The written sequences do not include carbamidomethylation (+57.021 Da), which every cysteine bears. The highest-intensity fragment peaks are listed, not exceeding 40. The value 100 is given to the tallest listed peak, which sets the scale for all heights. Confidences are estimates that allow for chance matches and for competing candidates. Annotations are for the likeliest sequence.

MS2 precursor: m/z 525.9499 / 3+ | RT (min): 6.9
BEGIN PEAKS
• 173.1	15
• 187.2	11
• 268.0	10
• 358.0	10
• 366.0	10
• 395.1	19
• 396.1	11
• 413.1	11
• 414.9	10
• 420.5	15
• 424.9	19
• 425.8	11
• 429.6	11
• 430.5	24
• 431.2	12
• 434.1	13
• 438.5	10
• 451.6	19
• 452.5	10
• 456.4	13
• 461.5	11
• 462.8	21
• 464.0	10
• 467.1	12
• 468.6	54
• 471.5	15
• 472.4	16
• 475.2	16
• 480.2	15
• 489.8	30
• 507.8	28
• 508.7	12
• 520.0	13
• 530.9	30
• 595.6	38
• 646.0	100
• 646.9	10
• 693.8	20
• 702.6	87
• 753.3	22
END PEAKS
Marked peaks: 472.4 (y_4), 451.6 (y_7++), 480.2 (y_8++), 530.9 (y_9++), 595.6 (y_10++), 646.0 (y_11++), 702.6 (y_12++), 468.6 (y_12+++), 753.3 (y_13++), 173.1 (b_2), 520.0 (parent-H2O+++)
Ranked matches: {"ATLTETGHRHPVTR": "very strong"}
PTMs: none; Formula: C66H110N24O21; Theoretical neutral mass: 1574.8277 Da; Matched intensity: 50%; Bonds covered: 8 of 13; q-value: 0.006; Neutral mass: 1574.828 Da

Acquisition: The sample originates from Methylorubrum extorquens PA1. The sample: strain: PA1; material: bacterial cells. Enzymatic digestion was performed using trypsin. Note that the data were acquired on Orbitrap Fusion with HCD fragmentation. Expect fragment mass errors of up to 0.5 m/z.